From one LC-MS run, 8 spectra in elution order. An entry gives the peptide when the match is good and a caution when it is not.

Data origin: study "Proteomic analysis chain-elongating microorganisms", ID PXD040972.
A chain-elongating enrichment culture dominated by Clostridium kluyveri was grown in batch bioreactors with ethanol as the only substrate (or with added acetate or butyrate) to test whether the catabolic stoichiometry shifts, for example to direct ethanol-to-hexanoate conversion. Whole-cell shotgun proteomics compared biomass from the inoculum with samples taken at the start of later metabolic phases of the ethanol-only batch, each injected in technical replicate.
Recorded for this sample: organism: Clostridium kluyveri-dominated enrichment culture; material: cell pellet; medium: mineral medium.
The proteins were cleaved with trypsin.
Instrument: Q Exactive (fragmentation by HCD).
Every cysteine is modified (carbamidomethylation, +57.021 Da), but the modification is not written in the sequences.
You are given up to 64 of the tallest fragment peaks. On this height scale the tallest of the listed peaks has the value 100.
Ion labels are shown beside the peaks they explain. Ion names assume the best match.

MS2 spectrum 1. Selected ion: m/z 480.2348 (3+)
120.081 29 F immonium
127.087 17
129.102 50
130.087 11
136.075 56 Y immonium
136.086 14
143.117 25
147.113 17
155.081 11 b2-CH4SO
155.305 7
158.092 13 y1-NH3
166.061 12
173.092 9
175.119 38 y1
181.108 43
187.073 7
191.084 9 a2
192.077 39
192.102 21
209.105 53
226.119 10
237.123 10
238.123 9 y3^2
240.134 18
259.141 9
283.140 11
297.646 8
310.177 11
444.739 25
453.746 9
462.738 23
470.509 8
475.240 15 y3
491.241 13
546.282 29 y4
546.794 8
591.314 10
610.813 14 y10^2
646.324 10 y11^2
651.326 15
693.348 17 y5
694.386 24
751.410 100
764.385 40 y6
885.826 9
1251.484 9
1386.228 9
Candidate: M[+15.9949]AE[+14.0157]ANKAFAHYR
Assignment confidence: 50%
Runners-up: M[+15.9949]AEANK[+14.0157]AFAHYR, probability 40%
The fragments leave the site open.

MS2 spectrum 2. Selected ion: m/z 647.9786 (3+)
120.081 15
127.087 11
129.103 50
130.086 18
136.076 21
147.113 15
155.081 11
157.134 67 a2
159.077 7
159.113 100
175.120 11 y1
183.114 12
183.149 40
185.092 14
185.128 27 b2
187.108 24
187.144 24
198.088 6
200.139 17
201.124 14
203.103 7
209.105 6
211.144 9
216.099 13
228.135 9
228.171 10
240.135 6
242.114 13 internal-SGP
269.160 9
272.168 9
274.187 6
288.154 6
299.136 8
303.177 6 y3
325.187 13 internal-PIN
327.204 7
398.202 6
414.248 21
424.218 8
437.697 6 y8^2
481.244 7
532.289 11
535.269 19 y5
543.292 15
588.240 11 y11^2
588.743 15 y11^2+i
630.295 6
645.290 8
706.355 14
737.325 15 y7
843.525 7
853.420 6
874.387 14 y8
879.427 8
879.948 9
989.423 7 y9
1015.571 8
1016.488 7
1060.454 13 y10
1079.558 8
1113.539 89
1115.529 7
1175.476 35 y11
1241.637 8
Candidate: ALSGPININ[+0.9840]ADHSDTMGAR with an M+1 precursor
Assignment confidence: 90%
Calculated mass: 1939.9058 Da | Cleavages seen: 9 of 18

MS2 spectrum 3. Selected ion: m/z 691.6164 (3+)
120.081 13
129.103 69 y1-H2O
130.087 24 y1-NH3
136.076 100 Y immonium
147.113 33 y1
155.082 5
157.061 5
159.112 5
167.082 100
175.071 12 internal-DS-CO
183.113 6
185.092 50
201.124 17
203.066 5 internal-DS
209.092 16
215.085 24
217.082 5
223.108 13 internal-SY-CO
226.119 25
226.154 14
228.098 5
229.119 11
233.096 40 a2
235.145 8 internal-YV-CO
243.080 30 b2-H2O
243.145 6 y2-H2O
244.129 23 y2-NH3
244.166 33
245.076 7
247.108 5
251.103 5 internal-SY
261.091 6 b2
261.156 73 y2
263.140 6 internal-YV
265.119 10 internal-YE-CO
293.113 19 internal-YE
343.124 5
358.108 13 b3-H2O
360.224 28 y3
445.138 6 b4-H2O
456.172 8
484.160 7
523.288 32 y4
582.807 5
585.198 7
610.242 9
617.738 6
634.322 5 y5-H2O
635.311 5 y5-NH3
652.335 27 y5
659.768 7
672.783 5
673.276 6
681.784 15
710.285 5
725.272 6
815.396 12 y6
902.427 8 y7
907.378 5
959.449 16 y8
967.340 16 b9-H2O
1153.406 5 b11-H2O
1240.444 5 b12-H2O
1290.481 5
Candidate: EMDSGTLNDEGSYEYVNK plus a sodium ion in place of a proton (+21.982 Da), site not determined
Assignment confidence: 90%

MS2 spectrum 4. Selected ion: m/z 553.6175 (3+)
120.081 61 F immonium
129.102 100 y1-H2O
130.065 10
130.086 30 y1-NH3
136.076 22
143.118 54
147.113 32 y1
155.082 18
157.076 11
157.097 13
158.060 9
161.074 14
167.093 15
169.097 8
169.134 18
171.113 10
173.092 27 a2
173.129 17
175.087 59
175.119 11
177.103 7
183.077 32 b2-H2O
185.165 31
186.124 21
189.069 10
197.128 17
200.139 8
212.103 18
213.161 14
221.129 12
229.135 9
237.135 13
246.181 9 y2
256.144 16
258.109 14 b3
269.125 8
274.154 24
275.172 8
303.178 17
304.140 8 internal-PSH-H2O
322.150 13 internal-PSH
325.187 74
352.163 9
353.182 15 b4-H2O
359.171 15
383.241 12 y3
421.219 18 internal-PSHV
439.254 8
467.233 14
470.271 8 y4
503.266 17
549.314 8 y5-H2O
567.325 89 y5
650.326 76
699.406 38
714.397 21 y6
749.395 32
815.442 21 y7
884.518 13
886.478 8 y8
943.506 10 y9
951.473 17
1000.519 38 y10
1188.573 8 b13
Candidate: EAGIVGMGGATFPSHVK with an M+1 precursor
Assignment confidence: 99%
Calculated mass: 1656.8294 Da | Cleavages seen: 11 of 16

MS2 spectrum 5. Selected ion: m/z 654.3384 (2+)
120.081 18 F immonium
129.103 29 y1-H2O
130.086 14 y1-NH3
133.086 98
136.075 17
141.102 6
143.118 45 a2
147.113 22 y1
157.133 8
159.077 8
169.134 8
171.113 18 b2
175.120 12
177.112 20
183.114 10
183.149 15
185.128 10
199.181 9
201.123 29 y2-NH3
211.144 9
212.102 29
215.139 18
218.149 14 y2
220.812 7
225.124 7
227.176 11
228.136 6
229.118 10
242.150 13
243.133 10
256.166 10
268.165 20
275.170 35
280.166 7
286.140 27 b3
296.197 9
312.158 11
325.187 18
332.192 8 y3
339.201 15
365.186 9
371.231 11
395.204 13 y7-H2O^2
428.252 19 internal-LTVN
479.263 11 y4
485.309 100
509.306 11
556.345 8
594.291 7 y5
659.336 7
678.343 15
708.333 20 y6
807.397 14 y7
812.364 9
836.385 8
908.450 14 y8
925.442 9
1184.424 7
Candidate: GIDLTVNDFNAK with an M+1 precursor
Assignment confidence: 99%
Calculated mass: 1305.6565 Da | Cleavages seen: 10 of 11

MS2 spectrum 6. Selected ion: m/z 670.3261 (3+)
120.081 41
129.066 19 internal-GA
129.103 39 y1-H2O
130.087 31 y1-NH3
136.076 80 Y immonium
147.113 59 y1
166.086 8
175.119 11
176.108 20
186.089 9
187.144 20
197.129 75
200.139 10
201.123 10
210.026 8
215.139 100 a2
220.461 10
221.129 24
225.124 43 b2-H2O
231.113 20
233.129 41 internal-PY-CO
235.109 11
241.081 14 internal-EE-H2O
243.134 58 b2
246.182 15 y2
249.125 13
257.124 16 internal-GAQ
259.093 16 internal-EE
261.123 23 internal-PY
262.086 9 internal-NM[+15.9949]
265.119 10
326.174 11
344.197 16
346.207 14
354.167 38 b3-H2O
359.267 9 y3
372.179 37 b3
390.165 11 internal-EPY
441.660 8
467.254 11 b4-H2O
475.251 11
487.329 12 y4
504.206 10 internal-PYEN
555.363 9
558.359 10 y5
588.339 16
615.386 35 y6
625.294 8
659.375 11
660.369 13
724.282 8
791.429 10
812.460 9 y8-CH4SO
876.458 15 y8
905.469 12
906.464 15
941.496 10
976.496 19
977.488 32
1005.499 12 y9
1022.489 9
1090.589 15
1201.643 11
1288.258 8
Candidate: EIELEEPYENM[+15.9949]GAQLVK with an M+1 precursor
Assignment confidence: 99%
Calculated mass: 2006.9507 Da | Cleavages seen: 10 of 16

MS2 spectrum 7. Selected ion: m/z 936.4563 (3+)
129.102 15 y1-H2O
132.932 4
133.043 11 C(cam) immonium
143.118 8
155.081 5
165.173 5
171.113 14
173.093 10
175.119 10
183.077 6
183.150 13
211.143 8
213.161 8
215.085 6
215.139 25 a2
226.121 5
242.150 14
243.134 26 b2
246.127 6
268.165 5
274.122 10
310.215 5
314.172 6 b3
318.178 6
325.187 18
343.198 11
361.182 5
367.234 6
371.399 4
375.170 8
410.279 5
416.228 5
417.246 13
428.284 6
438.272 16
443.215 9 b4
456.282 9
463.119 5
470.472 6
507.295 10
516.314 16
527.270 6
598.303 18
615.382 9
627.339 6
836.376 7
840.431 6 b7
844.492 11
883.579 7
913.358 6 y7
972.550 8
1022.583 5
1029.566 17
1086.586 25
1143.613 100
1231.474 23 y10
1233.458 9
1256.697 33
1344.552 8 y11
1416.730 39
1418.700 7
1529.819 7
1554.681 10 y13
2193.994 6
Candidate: IEAEIFHIGNKPIIGCTACNNCFK with an M+1 precursor
Assignment confidence: 85%
Calculated mass: 2805.3401 Da | Cleavages seen: 8 of 23

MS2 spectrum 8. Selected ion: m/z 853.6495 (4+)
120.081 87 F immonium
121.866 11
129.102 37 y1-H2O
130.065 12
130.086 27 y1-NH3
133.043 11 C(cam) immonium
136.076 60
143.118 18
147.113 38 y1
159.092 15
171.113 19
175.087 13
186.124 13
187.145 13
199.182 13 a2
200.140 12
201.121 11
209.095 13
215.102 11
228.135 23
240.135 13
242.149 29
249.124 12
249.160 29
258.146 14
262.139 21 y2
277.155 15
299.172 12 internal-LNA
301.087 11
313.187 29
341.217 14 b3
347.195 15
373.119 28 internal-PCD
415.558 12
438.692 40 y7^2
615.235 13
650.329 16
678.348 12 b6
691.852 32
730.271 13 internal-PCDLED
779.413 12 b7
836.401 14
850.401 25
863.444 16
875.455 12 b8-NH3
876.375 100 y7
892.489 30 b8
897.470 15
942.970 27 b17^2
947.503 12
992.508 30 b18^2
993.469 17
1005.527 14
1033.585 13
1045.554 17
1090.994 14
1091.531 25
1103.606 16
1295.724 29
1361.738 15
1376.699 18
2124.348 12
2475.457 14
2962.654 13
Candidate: LLNAHETLPNLSNHGICVFEDGTPCDLEDK with an M+3 precursor
Assignment confidence: 75%
Runners-up: LLNAHETLPNLSN[+0.9840]HGICVFEDGTPCDLEDK with an M+2 precursor, probability 5%; LLNAHETLPN[+0.9840]LSNHGICVFEDGTPCDLEDK with an M+2 precursor, probability 5%
The 1 Da shift has two readings: isotope or deamidation.